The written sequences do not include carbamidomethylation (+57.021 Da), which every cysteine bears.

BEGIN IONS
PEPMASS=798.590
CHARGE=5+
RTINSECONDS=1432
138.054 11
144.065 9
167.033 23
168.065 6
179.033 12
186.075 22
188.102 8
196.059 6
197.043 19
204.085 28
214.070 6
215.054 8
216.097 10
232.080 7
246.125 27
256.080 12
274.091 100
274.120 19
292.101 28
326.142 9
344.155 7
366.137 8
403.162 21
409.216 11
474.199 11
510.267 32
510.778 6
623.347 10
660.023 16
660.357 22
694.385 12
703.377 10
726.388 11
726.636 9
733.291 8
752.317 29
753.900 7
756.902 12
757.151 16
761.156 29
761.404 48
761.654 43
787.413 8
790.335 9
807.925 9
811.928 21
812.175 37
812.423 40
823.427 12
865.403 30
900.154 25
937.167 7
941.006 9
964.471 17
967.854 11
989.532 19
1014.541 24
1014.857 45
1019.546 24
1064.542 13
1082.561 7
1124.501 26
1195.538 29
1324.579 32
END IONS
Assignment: NTQPVAKSTHPPPLPAKEEPVEALTFSR, carrying O-linked sugar of composition HexNAc1Hex1NeuAc2 (+947.323 Da) at an undetermined site
Estimated probability: 90%
Peak assignments: {"138.054": "oxonium HexNAc fragment", "144.065": "oxonium HexNAc fragment", "168.065": "oxonium HexNAc-2H2O", "186.075": "oxonium HexNAc-H2O", "188.102": "a2", "204.085": "oxonium HexNAc", "216.097": "b2", "274.091": "oxonium NeuAc-H2O", "292.101": "oxonium NeuAc", "326.142": "b3-H2O", "344.155": "b3", "366.137": "oxonium HexHexNAc", "409.216": "y3", "510.267": "y4", "623.347": "y5", "660.023": "y18³⁺", "660.357": "y18³⁺ iso1", "694.385": "y6", "726.388": "b14-NH3²⁺", "761.156": "Y0⁴⁺", "761.404": "Y0⁴⁺ iso1", "761.654": "Y0⁴⁺ iso2", "787.413": "y14²⁺", "811.928": "Y1⁴⁺", "812.175": "Y1⁴⁺ iso1", "812.423": "Y1⁴⁺ iso2", "823.427": "y7", "900.154": "y25³⁺", "941.006": "y17²⁺", "989.532": "y18²⁺", "1014.541": "Y0³⁺", "1019.546": "y9", "1064.542": "b10"}

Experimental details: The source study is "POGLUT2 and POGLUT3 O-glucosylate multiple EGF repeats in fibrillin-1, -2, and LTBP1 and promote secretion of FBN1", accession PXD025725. Origin (species): Homo sapiens. The study maps O-glucosylation of EGF repeats on fibrillin-1, fibrillin-2 and LTBP1 by the O-glucosyltransferases POGLUT2 and POGLUT3. Endogenous FBN1 immunoprecipitated from primary dermal fibroblast medium and recombinant protein fragments expressed in wild-type or POGLUT2/3 double-knockout HEK293T cells were digested and analysed by LC-MS/MS to find and quantify modified peptides. Conditions of this sample: strain: HEK293T; material: recombinant protein purified from conditioned medium; genotype: wild type; protein: LTBP1. Peptides were generated by digestion with trypsin. Instrument used: Q Exactive. Fragmentation used: HCD.